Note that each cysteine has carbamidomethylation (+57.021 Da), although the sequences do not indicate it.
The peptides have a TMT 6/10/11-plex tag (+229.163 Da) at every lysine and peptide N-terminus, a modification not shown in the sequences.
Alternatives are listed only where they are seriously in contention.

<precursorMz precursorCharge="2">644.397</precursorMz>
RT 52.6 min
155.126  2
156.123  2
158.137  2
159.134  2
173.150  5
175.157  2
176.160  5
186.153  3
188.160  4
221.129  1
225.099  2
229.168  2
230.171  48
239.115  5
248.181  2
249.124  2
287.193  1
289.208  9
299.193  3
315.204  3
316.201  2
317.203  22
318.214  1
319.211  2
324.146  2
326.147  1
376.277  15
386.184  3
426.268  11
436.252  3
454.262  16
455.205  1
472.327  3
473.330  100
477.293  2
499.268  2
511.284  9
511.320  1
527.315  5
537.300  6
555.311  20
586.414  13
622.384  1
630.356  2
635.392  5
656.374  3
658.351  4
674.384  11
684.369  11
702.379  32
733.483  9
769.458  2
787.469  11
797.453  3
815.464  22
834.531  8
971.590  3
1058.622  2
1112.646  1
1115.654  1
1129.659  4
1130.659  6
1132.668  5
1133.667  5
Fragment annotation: y1 at 376.277, y2 at 473.330, y3 at 586.414, y4 at 733.483, y5 at 834.531, y6 at 971.590, b1 at 317.203, b2 at 454.262, b3 at 555.311, b4 at 702.379, b5 at 815.464, y6-H2O++ at 477.293, b2-H2O at 436.252, b3-H2O at 537.300, b4-H2O at 684.369, b5-H2O at 797.453, a1 at 289.208, a2 at 426.268, a3 at 527.315, a4 at 674.384, a5 at 787.469, p-H2O++ at 635.392, internal TF-CO at 221.129, internal HT at 239.115, internal TF at 249.124, internal HTF at 386.184, internal HTFL at 499.268, whole tag at 230.171
Peptide call: SHTFLPK, probability 99%
Molecular formula: C55[13C]8H100N12[15N]2O14
Bond coverage: 6 of 6
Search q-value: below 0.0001
Protein match: 2',3'-cyclic-nucleotide 3'-phosphodiesterase (Cnp, P16330)
Organism: Mus musculus
Observed mass: 1286.779 Da
Order not fixed by the main ion series: none

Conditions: Material from Mus musculus was analysed. Sample conditions: material: spinal cord, Triton X-100 insoluble fraction; extract: 0.5% Triton X-100 insoluble fraction. The digesting enzyme was trypsin. Data were collected on Orbitrap Fusion Lumos.